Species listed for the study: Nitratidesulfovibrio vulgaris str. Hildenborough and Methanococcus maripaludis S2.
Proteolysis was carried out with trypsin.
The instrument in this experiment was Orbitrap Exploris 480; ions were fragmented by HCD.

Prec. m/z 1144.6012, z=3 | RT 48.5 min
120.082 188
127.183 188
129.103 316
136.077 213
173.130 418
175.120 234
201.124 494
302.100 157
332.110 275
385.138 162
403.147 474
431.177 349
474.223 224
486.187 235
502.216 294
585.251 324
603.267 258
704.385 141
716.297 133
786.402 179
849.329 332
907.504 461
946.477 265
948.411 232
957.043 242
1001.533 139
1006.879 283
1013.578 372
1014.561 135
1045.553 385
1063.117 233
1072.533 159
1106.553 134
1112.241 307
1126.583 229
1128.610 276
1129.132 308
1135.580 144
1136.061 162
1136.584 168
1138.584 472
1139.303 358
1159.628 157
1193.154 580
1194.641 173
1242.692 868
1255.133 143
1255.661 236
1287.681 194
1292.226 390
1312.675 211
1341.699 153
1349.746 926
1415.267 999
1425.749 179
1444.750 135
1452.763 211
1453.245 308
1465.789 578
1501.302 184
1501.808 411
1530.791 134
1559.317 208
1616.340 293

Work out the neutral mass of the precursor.
The calculation (m/z − 1.00728) × 3 returns 3430.782 Da.

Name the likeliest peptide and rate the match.
VTDDATMDVVEMVLVGKVNKEIVNQMNLAGAK
Chance of being right: 99%

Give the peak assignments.
y26++ (1415.267) | y25++ (1349.746) | y23++ (1242.692) | y22++ (1193.154) | y27++ (1465.789) | b2 (201.124) | int TDDA (403.147) | prec-H2O+++ (1138.584) | y17++ (907.504) | a2 (173.130) | y28++ M+1 (1501.808) | y24++ (1292.226) | y10 (1045.553) | y19++ (1013.578) | b4 (431.177) | b8 (849.329) | b6-H2O (585.251) | y1-H2O (129.103) | b5 (502.216) | y30++ (1616.340) | int TDD (332.110) | y9 (946.477) | b6 (603.267) | y18++ (957.043) | y20++ (1063.117) | b9 (948.411) | a5 (474.223) | y12 (1287.681) | y28++ (1501.302) | int DDA (302.100) | y7 (704.385) | b7-H2O (716.297)

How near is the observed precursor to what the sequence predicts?
Computed m/z 1144.5909, giving +9.0 ppm error.